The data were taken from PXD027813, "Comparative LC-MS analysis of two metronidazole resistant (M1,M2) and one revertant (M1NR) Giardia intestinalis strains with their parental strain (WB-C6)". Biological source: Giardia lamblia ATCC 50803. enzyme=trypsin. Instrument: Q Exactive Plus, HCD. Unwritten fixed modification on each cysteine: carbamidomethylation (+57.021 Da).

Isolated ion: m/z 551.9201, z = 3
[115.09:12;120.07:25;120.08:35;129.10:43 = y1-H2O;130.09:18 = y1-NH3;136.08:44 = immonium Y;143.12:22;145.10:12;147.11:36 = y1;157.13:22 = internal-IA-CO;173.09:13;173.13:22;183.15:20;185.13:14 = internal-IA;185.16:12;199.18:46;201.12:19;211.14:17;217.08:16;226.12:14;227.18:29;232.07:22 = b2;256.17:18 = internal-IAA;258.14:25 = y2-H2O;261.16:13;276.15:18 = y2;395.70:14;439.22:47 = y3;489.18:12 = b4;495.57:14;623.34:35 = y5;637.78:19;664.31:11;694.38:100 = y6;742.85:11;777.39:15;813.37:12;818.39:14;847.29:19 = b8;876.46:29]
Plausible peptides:
* ACEQEGDGIAAIYEK (0.65)
* ACEQEGDGLAAIYEK (0.35)
Leucine and isoleucine cannot be told apart here.